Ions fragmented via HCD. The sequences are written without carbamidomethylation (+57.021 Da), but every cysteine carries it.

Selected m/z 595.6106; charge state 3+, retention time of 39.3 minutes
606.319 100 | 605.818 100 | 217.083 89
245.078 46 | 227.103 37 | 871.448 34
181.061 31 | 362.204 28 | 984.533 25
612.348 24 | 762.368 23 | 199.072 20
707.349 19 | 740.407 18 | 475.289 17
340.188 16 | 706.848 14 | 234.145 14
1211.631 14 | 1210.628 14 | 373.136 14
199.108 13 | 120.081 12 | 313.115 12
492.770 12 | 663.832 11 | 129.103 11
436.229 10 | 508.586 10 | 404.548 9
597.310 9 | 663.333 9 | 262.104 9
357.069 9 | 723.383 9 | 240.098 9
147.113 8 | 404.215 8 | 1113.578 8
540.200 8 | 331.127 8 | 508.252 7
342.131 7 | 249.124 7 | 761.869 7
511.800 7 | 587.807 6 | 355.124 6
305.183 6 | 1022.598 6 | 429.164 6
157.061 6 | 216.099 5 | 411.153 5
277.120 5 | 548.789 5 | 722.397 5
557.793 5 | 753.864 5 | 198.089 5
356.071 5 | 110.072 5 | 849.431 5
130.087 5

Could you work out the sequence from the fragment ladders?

The precursor, m/z 595.6106 with charge state 3+, has neutral mass 1783.810 Da.

Take water plus a proton (19.018) as the start and read the y series from the C-terminus:
y1 147.113: +128.095 = K
y2 234.145: +87.032 = S
y3 305.183: +71.038 = A
y4 362.204: +57.021 = G
y5 475.289: +113.085 = L/I
y6 612.348: +137.059 = H
y7 740.407: +128.059 = Q
y8 871.448: +131.041 = M
y9 984.533: +113.085 = L/I
y10 1113.578: +129.045 = E
y11 1210.628: +97.050 = P
Gap between the last y ion and the whole peptide (MH+): 574.19 = a stretch that the mass alone does not identify

b series, read from the N-terminus, beginning at a proton (1.007):
b2 245.078: +244.071 = a gap that fits D + E, or M(+15.99) + P (order open)
b3 373.136: +128.058 = Q

The complement of y 1210.628 lies 202.06 from b 373.136: a gap that fits A + M, or D + S (order open)

These singly charged ions give only part of the sequence: (244.071 Da)Q(202.06 Da)PELMQHLGASK. Read L as L or I.

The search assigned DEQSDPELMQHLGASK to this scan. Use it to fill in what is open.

244.071 Da is DE, whose residues add up to 244.070.
202.06 Da is SD, whose residues add up to 202.059.
Its calculated mass is 1783.805 Da, and the precursor gives 1783.810.

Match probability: 0.99
Ions assigned:
Imm-H	110.072
y1-H2O	129.103
y1-NH3	130.087
y1	147.113
internal QS-H2O	198.089
internal PE-CO	199.108
internal QS	216.099
a2	217.083
internal PE	227.103
y2	234.145
b2	245.078
y3	305.183
internal QSD-H2O	313.115
internal QSD	331.127
internal PEL	340.188
internal DPE	342.131
b3-H2O	355.124
y4	362.204
b3	373.136
internal SDPE	429.164
y8^2	436.229
y5	475.289
y9^2	492.770
y11-NH3^2	597.310
y11^2	605.818
y11^2+i	606.319
y6	612.348
y12^2	663.333
y12^2+i	663.832
y13^2	706.848
y13^2+i	707.349
y7-H2O	722.397
y7-NH3	723.383
y7	740.407
y14-H2O^2	761.869
y14-NH3^2	762.368
y8	871.448
y9	984.533
y10	1113.578
y11	1210.628
y11+i	1211.631